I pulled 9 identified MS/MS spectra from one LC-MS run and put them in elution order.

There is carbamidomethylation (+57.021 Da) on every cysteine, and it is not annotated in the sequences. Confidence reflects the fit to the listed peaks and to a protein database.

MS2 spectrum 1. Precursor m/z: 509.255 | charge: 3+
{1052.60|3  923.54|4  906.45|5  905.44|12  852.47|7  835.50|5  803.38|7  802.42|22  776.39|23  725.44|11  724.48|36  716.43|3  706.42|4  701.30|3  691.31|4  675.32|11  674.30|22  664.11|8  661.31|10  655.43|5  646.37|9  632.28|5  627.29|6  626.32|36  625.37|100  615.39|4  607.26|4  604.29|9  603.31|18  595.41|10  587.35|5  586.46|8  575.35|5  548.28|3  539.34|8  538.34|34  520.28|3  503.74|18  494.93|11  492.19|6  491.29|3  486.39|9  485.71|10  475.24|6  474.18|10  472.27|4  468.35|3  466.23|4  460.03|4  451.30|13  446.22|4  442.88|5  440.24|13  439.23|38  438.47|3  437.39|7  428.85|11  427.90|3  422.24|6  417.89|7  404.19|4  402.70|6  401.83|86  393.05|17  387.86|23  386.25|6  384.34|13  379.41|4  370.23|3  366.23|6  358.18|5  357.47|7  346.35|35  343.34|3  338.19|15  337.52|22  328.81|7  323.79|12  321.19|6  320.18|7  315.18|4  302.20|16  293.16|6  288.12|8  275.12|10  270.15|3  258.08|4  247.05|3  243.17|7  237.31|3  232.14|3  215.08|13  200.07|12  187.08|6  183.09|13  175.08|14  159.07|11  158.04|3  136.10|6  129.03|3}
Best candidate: AQHHEAQVSVTYR, firm, 99%
Chemical formula: C65H100N22O21
Residues whose order the peaks leave open: A1-Q2
Annotation: {"175.08": "y1", "338.19": "y2", "439.23": "y3", "538.34": "y4", "625.37": "y5", "724.48": "y6", "852.47": "y7", "923.54": "y8", "1052.60": "y9", "200.07": "b2", "474.18": "b4", "603.31": "b5", "302.20": "b5(2+)", "674.30": "b6", "802.42": "b7", "401.83": "b7(2+)", "494.93": "b9(2+)", "422.24": "y3-NH3", "520.28": "y4-H2O", "183.09": "b2-NH3", "451.30": "b8(2+) or b12(3+)", "485.71": "y12(3+) or b9-H2O(2+)", "136.10": "Y immonium", "440.24": "y3 13C", "539.34": "y4 13C", "604.29": "b5 13C", "626.32": "y5 13C", "675.32": "b6 13C", "725.44": "y6 13C", "803.38": "b7 13C"}

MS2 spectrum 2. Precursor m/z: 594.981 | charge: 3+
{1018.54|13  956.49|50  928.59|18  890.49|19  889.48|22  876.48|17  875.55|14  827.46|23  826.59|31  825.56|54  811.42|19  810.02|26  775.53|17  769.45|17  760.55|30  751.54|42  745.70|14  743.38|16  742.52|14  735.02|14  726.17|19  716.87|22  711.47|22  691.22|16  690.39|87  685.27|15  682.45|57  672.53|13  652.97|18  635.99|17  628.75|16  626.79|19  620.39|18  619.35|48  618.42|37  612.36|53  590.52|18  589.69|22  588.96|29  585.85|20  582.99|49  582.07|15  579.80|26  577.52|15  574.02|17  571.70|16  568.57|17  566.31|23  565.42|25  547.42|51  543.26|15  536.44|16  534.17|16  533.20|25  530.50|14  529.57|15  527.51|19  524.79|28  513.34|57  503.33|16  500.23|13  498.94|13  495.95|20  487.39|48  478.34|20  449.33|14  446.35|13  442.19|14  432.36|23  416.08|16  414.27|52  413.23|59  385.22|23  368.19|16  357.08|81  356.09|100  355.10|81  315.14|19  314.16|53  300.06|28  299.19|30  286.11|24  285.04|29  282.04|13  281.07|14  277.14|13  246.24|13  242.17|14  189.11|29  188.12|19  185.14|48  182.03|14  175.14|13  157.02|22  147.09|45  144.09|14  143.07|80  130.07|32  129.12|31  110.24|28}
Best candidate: RLGADVVNMHAAQSSVK, firm, 99%
Chemical formula: C74H127N25O24S
Residues whose order the peaks leave open: R1-D5
Annotation: {"147.09": "y1", "246.24": "y2", "619.35": "y6", "690.39": "y7", "635.99": "y12(2+)", "612.36": "b6", "711.47": "b7", "825.56": "b8", "413.23": "b8(2+)", "956.49": "b9", "547.42": "b10(2+)", "582.99": "b11(2+)", "618.42": "b12(2+)", "682.45": "b13(2+)", "726.17": "b14(2+)", "769.45": "b15(2+)", "760.55": "b15-H2O(2+)", "242.17": "a2", "299.19": "a3", "129.12": "a1 or y1-H2O", "513.34": "b5 or b15(3+)", "620.39": "y6 13C", "691.22": "y7 13C", "826.59": "b8 13C"}

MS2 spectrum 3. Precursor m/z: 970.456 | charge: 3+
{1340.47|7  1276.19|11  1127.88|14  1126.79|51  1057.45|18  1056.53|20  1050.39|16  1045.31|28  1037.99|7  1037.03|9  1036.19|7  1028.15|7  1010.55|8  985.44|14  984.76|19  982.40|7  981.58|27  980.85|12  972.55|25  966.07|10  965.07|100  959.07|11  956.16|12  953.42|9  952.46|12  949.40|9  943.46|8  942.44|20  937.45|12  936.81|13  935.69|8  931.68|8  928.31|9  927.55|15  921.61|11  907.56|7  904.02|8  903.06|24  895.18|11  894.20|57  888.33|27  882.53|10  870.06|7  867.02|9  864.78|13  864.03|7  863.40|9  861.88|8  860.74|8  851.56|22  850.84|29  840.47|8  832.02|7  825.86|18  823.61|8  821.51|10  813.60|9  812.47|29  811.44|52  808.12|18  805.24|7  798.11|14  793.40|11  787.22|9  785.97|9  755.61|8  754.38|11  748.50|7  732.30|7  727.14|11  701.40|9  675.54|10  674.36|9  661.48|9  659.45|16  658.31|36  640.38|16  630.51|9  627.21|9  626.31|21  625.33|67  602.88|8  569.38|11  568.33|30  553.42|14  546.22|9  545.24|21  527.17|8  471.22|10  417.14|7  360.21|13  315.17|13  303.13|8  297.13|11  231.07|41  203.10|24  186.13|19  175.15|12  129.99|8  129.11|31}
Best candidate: TEEGKIYQRPFGGMMQNMGEGPPAQR, firm, 99%
Chemical formula: C123H193N37O39S3
Residues whose order the peaks leave open: T1-E2, P10-F11, P23-A24
Annotation: {"175.15": "y1", "303.13": "y2", "471.22": "y4", "568.33": "y5", "625.33": "y6", "754.38": "y7", "811.44": "y8", "942.44": "y9", "1056.53": "y10", "903.06": "y17(2+)", "980.85": "y18(2+)", "1045.31": "y19(2+)", "1126.79": "y20(2+)", "832.02": "y22(3+)", "1340.47": "y24(2+)", "231.07": "b2", "360.21": "b3", "417.14": "b4", "545.24": "b5", "658.31": "b6", "821.51": "b7", "949.40": "b8", "553.42": "b9(2+)", "675.54": "b11(2+)", "732.30": "b13(2+)", "798.11": "b14(2+)", "863.40": "b15(2+)", "927.55": "b16(2+)", "984.76": "b17(2+)", "1036.19": "y19-H2O(2+)", "527.17": "b5-H2O", "203.10": "a2", "793.40": "y8-H2O or a7", "894.20": "y24(3+) or y17-H2O(2+)", "546.22": "b5 13C", "569.38": "y5 13C", "626.31": "y6 13C", "659.45": "b6 13C", "812.47": "y8 13C", "943.46": "y9 13C"}

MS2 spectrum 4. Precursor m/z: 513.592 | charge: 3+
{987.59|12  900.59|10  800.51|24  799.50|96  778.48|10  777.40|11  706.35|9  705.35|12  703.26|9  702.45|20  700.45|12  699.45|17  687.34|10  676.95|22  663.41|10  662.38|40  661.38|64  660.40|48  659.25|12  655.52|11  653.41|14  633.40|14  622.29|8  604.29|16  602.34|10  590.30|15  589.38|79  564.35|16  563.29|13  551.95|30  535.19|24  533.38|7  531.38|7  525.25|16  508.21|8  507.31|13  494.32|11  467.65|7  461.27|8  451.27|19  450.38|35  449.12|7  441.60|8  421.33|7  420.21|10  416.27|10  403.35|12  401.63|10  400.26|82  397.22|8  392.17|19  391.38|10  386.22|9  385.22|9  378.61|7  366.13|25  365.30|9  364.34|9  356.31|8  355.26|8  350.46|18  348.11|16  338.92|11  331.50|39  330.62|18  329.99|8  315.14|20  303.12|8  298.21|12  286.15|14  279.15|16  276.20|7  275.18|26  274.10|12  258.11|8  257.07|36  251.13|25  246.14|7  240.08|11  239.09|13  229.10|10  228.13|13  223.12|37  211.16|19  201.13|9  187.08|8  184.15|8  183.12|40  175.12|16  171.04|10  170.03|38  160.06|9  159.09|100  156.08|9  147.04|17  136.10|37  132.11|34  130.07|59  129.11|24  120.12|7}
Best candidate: WSYDSTPIWQKK, firm, 99%
Chemical formula: C73H103N17O20
Residues whose order the peaks leave open: none
Annotation: {"147.04": "y1", "275.18": "y2", "403.35": "y3", "589.38": "y4", "702.45": "y5", "799.50": "y6", "400.26": "y6(2+)", "900.59": "y7", "987.59": "y8", "494.32": "y8(2+)", "329.99": "y8(3+)", "551.95": "y9(2+)", "676.95": "y11(2+)", "274.10": "b2", "385.22": "y3-H2O", "246.14": "a2", "136.10": "Y immonium", "159.09": "W immonium", "590.30": "y4 13C", "703.26": "y5 13C", "800.51": "y6 13C"}

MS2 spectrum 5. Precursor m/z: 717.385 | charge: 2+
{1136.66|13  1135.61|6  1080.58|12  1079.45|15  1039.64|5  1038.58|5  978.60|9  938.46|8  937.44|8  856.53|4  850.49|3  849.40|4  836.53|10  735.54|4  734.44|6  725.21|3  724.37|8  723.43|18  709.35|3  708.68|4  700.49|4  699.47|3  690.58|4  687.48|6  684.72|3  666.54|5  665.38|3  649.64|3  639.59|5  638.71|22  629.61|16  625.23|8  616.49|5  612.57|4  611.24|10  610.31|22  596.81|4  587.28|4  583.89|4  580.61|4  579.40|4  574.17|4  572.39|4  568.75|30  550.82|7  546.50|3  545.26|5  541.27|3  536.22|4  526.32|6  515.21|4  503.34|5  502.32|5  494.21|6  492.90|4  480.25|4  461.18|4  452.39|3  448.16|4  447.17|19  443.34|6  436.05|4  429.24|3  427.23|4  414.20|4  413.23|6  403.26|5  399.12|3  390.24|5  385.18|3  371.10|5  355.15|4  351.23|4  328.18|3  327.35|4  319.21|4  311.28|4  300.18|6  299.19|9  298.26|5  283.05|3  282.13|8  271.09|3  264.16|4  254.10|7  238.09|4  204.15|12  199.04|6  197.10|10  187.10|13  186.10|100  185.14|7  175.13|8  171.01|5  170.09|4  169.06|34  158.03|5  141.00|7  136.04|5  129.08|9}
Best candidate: ANLPTTILYGADGK, firm, 99%
Chemical formula: C64H104N16O21
Residues whose order the peaks leave open: A1-N2, G13-K14
Annotation: {"204.15": "y2", "319.21": "y3", "390.24": "y4", "447.17": "y5", "610.31": "y6", "723.43": "y7", "836.53": "y8", "937.44": "y9", "1038.58": "y10", "1135.61": "y11", "568.75": "y11(2+)", "186.10": "b2", "299.19": "b3", "129.08": "y1-H2O", "429.24": "y5-H2O", "169.06": "b2-NH3", "282.13": "b3-NH3", "480.25": "b5-NH3", "158.03": "a2", "136.04": "Y immonium", "448.16": "y5 13C", "611.24": "y6 13C", "724.37": "y7 13C"}

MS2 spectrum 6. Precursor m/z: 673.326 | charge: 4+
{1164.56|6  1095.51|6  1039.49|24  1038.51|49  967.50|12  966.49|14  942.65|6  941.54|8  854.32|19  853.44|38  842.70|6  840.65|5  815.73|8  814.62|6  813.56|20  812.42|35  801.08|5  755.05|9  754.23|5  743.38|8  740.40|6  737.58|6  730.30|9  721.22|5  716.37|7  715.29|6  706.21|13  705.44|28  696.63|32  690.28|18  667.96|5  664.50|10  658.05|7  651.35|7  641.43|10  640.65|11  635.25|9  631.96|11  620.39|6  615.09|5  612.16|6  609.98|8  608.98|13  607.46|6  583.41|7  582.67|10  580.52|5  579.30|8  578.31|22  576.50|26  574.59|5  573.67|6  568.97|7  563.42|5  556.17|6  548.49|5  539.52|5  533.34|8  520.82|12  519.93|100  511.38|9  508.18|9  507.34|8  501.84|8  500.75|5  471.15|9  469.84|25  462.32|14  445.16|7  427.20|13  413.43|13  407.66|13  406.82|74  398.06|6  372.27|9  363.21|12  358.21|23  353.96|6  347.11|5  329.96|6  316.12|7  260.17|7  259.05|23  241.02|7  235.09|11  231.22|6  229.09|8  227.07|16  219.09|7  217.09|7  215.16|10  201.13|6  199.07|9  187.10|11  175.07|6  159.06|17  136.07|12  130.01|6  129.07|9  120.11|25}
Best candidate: FVDRGDYIESVEEIPEPHAFNAR, firm, 99%
Chemical formula: C120H176N32O39
Residues whose order the peaks leave open: F1-D6, F20-A22
Annotation: {"175.07": "y1", "507.34": "y4", "578.31": "y5", "715.29": "y6", "358.21": "y6(2+)", "812.42": "y7", "406.82": "y7(2+)", "941.54": "y8", "1038.51": "y9", "519.93": "y9(2+)", "576.50": "y10(2+)", "705.44": "y12(2+)", "755.05": "y13(2+)", "690.28": "b6", "853.44": "b7", "427.20": "b7(2+)", "966.49": "b8", "1095.51": "b9", "1164.56": "b10-H2O", "219.09": "a2", "815.73": "y21(3+) or b21(3+)", "120.11": "F immonium", "136.07": "Y immonium", "579.30": "y5 13C", "813.56": "y7 13C", "854.32": "b7 13C", "1039.49": "y9 13C"}

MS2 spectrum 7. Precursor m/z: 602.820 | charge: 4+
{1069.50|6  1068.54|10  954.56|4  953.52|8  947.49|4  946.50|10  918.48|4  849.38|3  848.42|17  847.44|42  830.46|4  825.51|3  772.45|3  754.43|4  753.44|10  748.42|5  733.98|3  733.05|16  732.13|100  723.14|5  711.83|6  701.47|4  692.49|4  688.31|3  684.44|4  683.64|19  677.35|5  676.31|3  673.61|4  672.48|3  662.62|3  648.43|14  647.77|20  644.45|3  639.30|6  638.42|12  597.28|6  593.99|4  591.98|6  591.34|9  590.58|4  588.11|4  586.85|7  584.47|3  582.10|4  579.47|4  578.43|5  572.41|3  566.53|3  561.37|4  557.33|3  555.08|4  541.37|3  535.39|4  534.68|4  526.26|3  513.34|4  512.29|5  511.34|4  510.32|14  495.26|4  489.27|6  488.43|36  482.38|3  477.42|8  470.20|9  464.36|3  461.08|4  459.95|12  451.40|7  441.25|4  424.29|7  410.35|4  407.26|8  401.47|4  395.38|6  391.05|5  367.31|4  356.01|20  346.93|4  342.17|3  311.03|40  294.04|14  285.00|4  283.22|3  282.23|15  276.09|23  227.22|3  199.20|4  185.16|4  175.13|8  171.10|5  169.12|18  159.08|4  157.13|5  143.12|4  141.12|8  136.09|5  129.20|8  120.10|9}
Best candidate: VAVHPGDNGVPALLDSIDKTYAR, firm, 99%
Chemical formula: C106H170N30O34
Residues whose order the peaks leave open: V1-A2, V3-H4, P5-G6, N8-G9, S16-I17, T20-A22
Annotation: {"175.13": "y1", "510.32": "y4", "638.42": "y5", "753.44": "y6", "953.52": "y8", "477.42": "y8(2+)", "1068.54": "y9", "591.34": "y10(2+)", "647.77": "y11(2+)", "683.64": "y12(2+)", "732.13": "y13(2+)", "488.43": "y13(3+)", "171.10": "b2", "407.26": "b4", "561.37": "b6", "676.31": "b7", "847.44": "b9", "946.50": "b10", "157.13": "y1-H2O", "830.46": "b9-NH3", "143.12": "a2", "136.09": "Y immonium", "511.34": "y4 13C", "639.30": "y5 13C", "754.43": "y6 13C", "848.42": "b9 13C", "947.49": "b10 13C", "954.56": "y8 13C", "1069.50": "y9 13C"}

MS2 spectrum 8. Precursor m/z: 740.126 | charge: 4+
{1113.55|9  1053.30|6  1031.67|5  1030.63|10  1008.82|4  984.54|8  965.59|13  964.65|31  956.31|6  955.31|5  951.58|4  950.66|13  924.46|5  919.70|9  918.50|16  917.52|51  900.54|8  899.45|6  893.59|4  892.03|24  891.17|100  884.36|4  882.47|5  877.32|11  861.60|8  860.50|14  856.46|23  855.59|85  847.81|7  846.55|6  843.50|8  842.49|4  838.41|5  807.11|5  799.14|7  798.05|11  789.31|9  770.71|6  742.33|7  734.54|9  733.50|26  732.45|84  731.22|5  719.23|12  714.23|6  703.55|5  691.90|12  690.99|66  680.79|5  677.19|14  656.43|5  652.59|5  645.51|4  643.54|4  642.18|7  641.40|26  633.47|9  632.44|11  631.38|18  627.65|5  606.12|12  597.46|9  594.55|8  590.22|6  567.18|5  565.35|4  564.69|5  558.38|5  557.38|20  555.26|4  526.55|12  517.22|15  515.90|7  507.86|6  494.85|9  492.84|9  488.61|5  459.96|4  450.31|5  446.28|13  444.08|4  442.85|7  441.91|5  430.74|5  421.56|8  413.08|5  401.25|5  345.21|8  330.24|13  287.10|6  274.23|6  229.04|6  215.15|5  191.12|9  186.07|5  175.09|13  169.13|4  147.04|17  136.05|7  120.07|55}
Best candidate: FRDDVVHDEPAVTLDAFLGQTNATAVR, firm, 99%
Chemical formula: C129H201N37O43
Residues whose order the peaks leave open: F1-D8, P10-A11, N22-A23
Annotation: {"175.09": "y1", "274.23": "y2", "345.21": "y3", "446.28": "y4", "631.38": "y6", "732.45": "y7", "860.50": "y8", "917.52": "y9", "1030.63": "y10", "984.54": "b8", "492.84": "b8(2+)", "557.38": "b9(2+)", "641.40": "b11(2+)", "690.99": "b12(2+)", "494.85": "b13(3+)", "798.05": "b14(2+)", "855.59": "b15(2+)", "891.17": "b16(2+)", "594.55": "b16(3+)", "964.65": "b17(2+)", "842.49": "y8-H2O", "843.50": "y8-NH3", "900.54": "y9-NH3", "401.25": "b3-H2O", "517.22": "b4-NH3 or y5", "120.07": "F immonium", "733.50": "y7 13C", "861.60": "y8 13C", "918.50": "y9 13C", "1031.67": "y10 13C"}

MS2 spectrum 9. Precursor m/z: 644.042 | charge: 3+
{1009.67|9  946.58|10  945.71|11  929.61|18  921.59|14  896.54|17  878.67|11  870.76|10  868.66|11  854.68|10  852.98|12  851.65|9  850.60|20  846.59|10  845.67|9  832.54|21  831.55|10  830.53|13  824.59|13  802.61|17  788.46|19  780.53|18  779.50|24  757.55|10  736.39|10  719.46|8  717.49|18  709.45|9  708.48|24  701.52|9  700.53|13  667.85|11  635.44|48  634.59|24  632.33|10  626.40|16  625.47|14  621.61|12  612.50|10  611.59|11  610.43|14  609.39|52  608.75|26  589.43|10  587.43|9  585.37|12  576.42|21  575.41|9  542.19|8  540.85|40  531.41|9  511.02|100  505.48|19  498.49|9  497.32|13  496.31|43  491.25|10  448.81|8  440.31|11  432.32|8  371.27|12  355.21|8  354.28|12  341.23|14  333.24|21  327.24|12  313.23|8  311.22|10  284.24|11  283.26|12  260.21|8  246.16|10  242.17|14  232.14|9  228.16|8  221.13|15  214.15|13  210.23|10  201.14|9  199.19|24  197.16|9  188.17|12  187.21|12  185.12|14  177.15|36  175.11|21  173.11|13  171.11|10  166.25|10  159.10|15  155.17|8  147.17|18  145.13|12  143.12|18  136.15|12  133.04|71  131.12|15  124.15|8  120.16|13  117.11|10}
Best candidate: IGLGVGIGSAAIAAAVLYGTR, firm, 99%
Chemical formula: C87H148N24O25
Residues whose order the peaks leave open: I1-G2, L3-G4, I7-A11, G19-T20
Annotation: {"175.11": "y1", "333.24": "y3", "496.31": "y4", "609.39": "y5", "708.48": "y6", "779.50": "y7", "850.60": "y8", "921.59": "y9", "717.49": "y15(2+)", "171.11": "b2", "341.23": "b4", "440.31": "b5", "896.54": "b11", "448.81": "b11(2+)", "1009.67": "b12", "505.48": "b12(2+)", "540.85": "b13(2+)", "576.42": "b14(2+)", "878.67": "b20(2+)", "832.54": "y8-H2O", "143.12": "a2", "136.15": "Y immonium", "709.45": "y6 13C", "851.65": "y8 13C"}

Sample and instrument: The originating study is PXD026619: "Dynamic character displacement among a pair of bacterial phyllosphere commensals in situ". The study's record names Rhizobium sp. Leaf68 and Sphingomonas sp. Leaf257. The peptides result from digestion with trypsin. Mass spectrometer: Orbitrap Fusion. Fragmentation method: HCD. MS2 resolution: low (0.5 m/z tolerance).